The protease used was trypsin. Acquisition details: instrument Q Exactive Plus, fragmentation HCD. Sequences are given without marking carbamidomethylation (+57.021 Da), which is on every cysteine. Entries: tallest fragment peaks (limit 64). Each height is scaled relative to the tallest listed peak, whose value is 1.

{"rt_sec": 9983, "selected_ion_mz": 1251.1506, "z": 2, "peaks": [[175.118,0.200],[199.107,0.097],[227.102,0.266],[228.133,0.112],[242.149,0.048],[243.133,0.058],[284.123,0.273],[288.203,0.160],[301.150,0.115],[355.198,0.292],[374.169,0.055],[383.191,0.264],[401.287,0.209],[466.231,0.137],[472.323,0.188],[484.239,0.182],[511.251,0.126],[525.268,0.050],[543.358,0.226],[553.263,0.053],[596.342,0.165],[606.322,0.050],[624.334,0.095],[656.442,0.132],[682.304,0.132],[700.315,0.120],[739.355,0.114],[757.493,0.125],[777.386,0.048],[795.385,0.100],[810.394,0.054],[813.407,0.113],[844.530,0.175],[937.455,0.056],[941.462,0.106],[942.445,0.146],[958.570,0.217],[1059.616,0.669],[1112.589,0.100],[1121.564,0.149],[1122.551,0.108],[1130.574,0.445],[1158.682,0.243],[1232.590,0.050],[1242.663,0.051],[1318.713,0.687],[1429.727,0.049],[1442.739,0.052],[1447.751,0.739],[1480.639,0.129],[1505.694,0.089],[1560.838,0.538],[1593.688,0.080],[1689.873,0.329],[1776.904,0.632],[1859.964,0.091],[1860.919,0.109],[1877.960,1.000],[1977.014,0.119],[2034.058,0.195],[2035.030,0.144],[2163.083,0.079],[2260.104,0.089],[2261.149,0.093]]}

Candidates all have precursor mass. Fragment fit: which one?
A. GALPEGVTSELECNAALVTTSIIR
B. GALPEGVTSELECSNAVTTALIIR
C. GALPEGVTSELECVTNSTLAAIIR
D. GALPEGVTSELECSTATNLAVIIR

Candidate C. Matches among the b and y ions: 19 for A, 19 for B, 26 for C and 19 for D.

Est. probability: 99%
Fragment matches:
175.118 y1+
288.203 y2+
401.287 y3+
472.323 y4+
543.358 y5+
656.442 y6+
757.493 y7+
844.530 y8+
958.570 y9+
1059.616 y10+
1158.682 y11+
1318.713 y12+
1447.751 y13+
1560.838 y14+
1689.873 y15+
1776.904 y16+
1877.960 y17+
1977.014 y18+
2034.058 y19+
2163.083 y20+
2260.104 y21+
1130.574 y21++
242.149 b3+
525.268 b6+
624.334 b7+
941.462 b10+
1429.727 y13-H2O+
1859.964 y17-H2O+
1860.919 y17-NH3+
1121.564 y21-H2O++
606.322 b7-H2O+
596.342 a7+
199.107 internal-PE-CO
227.102 internal-PE
243.133 internal-EL
284.123 internal-PEG
383.191 internal-PEGV
484.239 internal-PEGVT